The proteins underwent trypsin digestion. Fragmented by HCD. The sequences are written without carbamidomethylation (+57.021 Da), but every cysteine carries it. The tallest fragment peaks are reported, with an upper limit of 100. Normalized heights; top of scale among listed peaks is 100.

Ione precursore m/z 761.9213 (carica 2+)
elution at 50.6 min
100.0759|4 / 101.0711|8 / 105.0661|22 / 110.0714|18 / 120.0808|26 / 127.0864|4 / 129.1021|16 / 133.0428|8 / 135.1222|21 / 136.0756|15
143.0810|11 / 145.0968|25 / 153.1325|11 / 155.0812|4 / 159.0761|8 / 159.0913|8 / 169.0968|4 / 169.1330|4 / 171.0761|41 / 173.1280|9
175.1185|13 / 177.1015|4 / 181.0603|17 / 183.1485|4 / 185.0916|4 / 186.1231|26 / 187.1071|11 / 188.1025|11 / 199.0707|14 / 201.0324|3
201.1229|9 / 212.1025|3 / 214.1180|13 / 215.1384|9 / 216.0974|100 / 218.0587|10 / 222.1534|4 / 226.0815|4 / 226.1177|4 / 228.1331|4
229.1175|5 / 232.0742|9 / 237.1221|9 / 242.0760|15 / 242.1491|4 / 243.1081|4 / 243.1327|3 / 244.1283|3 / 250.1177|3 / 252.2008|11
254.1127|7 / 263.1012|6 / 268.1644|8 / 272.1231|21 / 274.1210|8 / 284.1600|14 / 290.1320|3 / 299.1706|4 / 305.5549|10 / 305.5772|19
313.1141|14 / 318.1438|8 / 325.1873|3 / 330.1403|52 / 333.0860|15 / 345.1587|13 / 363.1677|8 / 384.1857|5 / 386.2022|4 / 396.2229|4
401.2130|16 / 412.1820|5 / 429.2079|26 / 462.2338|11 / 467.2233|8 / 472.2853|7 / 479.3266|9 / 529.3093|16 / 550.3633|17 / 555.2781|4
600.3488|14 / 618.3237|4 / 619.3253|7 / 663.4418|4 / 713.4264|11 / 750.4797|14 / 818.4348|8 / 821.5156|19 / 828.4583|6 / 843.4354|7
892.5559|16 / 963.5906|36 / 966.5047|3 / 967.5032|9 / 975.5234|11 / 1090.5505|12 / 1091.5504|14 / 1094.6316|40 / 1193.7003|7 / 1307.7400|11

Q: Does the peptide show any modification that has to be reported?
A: Reportable modification: yes; a heavy SILAC label on K15.

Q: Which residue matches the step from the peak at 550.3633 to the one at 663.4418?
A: Measured gap 113.0785 versus residue mass 113.0841: a match to leucine or isoleucine (L/I).

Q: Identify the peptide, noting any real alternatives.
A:
- SQNVMAAASIANIVK[Label:13C(6)] 0.99

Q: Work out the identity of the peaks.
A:
  101.0711 imm. Q
  135.1222 y1-18
  153.1325 y1
  188.1025 a2
  199.0707 b2-17
  214.1180 internal AAA
  216.0974 b2
  252.2008 y2
  274.1210 internal MAA
  299.1706 internal IAN
  313.1141 b3-17
  330.1403 b3
  345.1587 internal NVM
  386.2022 internal SIAN
  401.2130 a4
  412.1820 b4-17
  429.2079 b4
  479.3266 y4
  550.3633 y5
  663.4418 y6
  750.4797 y7
  821.5156 y8
  892.5559 y9
  963.5906 y10
  1094.6316 y11
  1193.7003 y12
  1307.7400 y13

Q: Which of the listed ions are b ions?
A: b2, b3 and b4.

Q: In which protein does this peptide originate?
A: T-complex protein 1 subunit alpha (Tcp1, P11983), residues 19 to 33.

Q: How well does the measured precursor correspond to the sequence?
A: The error is 0.0 ppm relative to the theoretical m/z of 761.9213.